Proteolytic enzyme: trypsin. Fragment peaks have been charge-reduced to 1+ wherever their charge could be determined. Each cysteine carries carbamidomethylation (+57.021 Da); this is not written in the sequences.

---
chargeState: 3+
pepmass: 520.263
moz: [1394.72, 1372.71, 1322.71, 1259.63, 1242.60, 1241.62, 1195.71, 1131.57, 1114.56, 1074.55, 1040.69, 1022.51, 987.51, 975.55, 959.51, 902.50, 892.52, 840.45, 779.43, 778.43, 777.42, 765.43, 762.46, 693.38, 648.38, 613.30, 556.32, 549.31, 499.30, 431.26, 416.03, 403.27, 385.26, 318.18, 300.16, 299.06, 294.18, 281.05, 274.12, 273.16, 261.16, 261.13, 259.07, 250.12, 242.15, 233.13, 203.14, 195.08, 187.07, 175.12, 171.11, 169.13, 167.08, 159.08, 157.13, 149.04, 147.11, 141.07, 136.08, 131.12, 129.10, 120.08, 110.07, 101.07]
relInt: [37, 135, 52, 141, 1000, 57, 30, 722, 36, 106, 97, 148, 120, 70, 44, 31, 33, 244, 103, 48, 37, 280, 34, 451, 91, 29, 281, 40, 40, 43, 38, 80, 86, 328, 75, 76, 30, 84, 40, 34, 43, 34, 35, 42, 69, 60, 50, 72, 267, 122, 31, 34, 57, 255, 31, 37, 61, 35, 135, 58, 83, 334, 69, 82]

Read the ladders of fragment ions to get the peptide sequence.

The precursor at m/z 520.263, charge 3+, has a neutral mass of 1557.767 Da.

Stepping through the y ions from the C-terminus, beginning from water plus a proton (19.018):
y1 175.12: +156.10 = R
y3 385.26: +210.14 = a gap that fits L/I + P (order open)
y4 499.30: +114.04 = N
y5 556.32: +57.02 = G
y6 693.38: +137.06 = H
y7 840.45: +147.07 = F
y8 987.51: +147.06 = F
y9 1074.55: +87.04 = S
y10 1131.57: +57.02 = G
y11 1259.63: +128.06 = Q
y12 1372.71: +113.08 = L/I
Step from the last y ion to MH+: 186.06 = a gap that fits W, or A + D, or E + G (order open)

b series from the N-terminal end, starting value H+ (1.007):
b(n) 187.07: +186.06 = a gap that fits W, or A + D, or E + G (order open)
b(n) 300.16: +113.09 = L/I

So far the sequence reads [186.06 Da]LQGSFFHGN[210.14 Da]R, with masses in place of the unread parts. Leu and Ile weigh the same, so both are written L.

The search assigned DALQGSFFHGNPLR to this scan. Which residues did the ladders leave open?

Gap 186.06 -> DA (186.064)
Gap 210.14 -> PL (210.137)
Calculated mass 1557.769 Da; observed 1557.767 Da.

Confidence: secure
Annotation: 175.12 [y1] | 385.26 [y3] | 499.30 [y4] | 556.32 [y5] | 693.38 [y6] | 840.45 [y7] | 987.51 [y8] | 1074.55 [y9] | 1131.57 [y10] | 1259.63 [y11] | 1372.71 [y12] | 187.07 [b2] | 300.16 [b3] | 1241.62 [y11-H2O] | 1242.60 [y11-NH3] | 159.08 [a2] | 242.15 [int. LQ] | 101.07 [Q immonium] | 110.07 [H immonium] | 120.08 [F immonium]